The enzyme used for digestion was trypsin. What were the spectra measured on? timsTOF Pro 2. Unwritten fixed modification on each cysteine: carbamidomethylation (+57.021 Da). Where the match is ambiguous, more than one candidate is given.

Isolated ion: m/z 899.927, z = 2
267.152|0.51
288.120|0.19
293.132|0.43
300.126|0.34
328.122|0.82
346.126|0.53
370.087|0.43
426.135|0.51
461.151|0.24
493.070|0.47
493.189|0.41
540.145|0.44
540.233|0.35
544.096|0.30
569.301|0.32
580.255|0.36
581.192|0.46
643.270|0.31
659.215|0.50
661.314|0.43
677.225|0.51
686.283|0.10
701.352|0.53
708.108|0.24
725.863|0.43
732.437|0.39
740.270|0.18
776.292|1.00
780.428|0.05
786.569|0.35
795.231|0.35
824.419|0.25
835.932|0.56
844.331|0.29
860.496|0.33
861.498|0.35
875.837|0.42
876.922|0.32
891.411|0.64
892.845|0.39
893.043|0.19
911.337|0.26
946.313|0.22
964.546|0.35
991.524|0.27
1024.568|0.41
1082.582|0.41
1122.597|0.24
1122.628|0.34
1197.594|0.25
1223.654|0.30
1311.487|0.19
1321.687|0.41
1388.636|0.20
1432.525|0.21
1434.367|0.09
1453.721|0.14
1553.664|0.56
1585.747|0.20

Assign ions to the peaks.
732.437: y6, 860.496: y7 +Q, 1122.628: y9 +VY, 1223.654: y10 +T, 1453.721: y12 +DD, 346.126: b3 +DTE, 461.151: b4 +D, 677.225: b6 +DT, 776.292: b7 +V, 1553.664: b13, 1321.687: y11-NH3, 659.215: b6-H2O, 891.411: parent-NH3^2, 861.498: y7 isotope

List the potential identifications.
DTEDDTVYQEMILVK
Chance of being right: 0.99
Other candidates: none in contention

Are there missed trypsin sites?
Zero missed sites.

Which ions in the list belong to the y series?
y6, y7, y9, y10 and y12.

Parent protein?
RanBP2-type domain-containing protein (At1g48570, A0A178W414), residues 81 to 95; it is shared, with other genes numbering 1.

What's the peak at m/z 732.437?
The peak at m/z 732.437 comes from y6, that is, the last 6 residues (EMILVK), charge 1+.